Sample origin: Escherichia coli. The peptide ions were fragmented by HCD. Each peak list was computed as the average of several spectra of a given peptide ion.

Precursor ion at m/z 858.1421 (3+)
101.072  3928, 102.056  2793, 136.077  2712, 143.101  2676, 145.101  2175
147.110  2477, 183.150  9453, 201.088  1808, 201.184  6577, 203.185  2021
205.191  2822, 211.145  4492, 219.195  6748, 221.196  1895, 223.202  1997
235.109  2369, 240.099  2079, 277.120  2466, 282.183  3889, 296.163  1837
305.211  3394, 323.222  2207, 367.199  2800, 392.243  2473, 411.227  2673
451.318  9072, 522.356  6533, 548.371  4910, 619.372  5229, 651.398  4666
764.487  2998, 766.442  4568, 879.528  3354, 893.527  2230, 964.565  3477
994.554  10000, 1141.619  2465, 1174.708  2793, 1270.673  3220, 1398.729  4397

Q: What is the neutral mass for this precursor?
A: Applying (m/z − 1.00728) × 3 yields 2571.404 Da.

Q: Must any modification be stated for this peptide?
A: Yes. Reportable: an iTRAQ 8-plex tag on the N-terminus and an iTRAQ 8-plex tag on K17.

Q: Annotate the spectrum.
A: imm(Q) = 101.072; imm(E) = 102.056; internal-PI-CO = 183.150; internal-AE = 201.088; internal-PI = 211.145; internal-FE = 277.120; internal-PIA = 282.183; intact tag = 305.211; b(1) = 392.243; internal-PIAE = 411.227; y(1) = 451.318; y(2) = 522.356; b(3) = 619.372; y(3) = 651.398; y(4) = 764.487; b(4) = 766.442; b(5) = 879.528; y(5) = 893.527; y(6) = 964.565; b(6) = 994.554; b(7) = 1141.619; y(8) = 1174.708; b(8) = 1270.673; b(9) = 1398.729

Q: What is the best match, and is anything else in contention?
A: [iTRAQ8plex]-SLNFLDFEQPIAELEAK[iTRAQ8plex] (prob. 0.99)